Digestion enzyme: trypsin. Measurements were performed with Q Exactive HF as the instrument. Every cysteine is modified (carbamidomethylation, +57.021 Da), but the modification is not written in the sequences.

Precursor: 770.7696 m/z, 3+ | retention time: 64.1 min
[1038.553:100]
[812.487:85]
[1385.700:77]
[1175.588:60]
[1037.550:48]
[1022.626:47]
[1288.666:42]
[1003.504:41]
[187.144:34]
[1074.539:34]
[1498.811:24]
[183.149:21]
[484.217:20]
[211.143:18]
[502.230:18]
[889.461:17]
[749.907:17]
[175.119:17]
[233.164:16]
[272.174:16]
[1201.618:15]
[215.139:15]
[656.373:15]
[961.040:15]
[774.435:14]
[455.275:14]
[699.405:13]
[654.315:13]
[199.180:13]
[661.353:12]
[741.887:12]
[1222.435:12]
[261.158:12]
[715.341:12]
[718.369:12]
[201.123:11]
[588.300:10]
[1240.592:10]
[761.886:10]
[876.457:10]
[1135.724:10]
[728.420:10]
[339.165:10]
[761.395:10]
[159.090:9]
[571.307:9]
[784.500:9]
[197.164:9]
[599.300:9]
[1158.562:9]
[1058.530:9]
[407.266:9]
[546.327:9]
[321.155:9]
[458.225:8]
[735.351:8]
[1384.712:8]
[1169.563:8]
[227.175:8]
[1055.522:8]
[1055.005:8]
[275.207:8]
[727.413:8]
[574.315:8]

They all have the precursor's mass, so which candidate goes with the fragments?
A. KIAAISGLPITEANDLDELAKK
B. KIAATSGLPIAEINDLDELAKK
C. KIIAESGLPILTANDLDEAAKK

KIIAESGLPILTANDLDEAAKK, candidate C. Match counts for b and y ions: 1 for A, 1 for B and 16 for C.

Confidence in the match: firm
Fragment ions: 275.21 y2 | 546.33 y5 | 661.35 y6 | 774.44 y7 | 889.46 y8 | 1003.50 y9 | 1074.54 y10 | 1175.59 y11 | 588.30 y11^2 | 1288.67 y12 | 1498.81 y14 | 749.91 y14^2 | 699.41 b7 | 812.49 b8 | 455.28 b9^2 | 1022.63 b10 | 1158.56 y11-NH3
Probable co-eluting peptide: GPPSYPLLDTYSTK, 2+, precursor 769.89. Ions: 339.17 b4 | 502.23 b5 | 599.30 y5 | 1037.55 y9